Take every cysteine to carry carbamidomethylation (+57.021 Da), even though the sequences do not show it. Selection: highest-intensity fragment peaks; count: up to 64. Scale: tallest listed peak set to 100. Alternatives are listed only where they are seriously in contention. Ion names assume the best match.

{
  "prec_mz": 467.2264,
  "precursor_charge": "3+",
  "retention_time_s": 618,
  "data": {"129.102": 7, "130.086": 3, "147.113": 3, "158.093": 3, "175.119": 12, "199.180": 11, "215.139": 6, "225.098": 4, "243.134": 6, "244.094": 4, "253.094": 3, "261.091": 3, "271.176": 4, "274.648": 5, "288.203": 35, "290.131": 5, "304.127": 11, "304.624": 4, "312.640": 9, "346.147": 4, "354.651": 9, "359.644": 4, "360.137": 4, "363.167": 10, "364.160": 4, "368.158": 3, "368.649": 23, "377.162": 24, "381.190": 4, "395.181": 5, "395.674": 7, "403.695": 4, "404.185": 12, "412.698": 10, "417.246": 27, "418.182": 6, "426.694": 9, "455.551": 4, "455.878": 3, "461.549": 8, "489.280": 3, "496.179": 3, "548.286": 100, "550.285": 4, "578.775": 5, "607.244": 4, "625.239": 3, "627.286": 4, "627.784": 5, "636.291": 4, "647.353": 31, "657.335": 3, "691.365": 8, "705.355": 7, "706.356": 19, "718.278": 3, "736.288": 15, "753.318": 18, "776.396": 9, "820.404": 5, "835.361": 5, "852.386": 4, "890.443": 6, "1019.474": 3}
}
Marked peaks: y1 +R = 175.119 | y2 +L = 288.203 | y3 +E = 417.246 | y4 +M = 548.286 | y4^2 = 274.648 | y5 +V = 647.353 | y6 +E = 776.396 | y7 +N = 890.443 | y8 +E = 1019.474 | y9^2 +H = 578.775 | y10^2 +N[+0.9840] = 636.291 | b3 +KN[+0.9840]H = 381.190 | b5^2 +EN = 312.640 | b6 +E = 753.318 | b6^2 = 377.162 | b7 +V = 852.386 | b7^2 = 426.694 | y1-NH3 = 158.093 | y2-NH3 = 271.176 | y10-H2O^2 = 627.286 | y10-NH3^2 = 627.784 | b3-NH3 = 364.160 | b5-NH3 = 607.244 | b5-NH3^2 = 304.127 | b6-NH3 = 736.288 | b6-H2O^2 = 368.158 | b6-NH3^2 = 368.649 | b7-NH3 = 835.361 | b7-NH3^2 = 418.182 | p-NH3^3 = 461.549 | EL-CO internal = 215.139 | N[+0.9840]H-CO internal = 225.098 | EL internal = 243.134 | EN internal = 244.094 | N[+0.9840]H internal = 253.094 | ME internal = 261.091 | N[+0.9840]HEN internal = 496.179
Matches: {"KN[+0.9840]HENEVMELR": 0.99}
PTMs: deamidation on N2; Bonds covered: 10 of 10; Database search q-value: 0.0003; Measured neutral mass: 1398.657 Da; Residues whose order the peaks leave open: none

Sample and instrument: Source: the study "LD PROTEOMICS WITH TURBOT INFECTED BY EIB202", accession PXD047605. organism=Scophthalmus maximus. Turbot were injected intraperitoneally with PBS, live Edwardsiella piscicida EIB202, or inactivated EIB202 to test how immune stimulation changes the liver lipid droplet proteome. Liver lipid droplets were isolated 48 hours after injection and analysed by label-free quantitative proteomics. Digestion was done with trypsin. Recorded with HCD fragmentation (instrument: Q Exactive HF).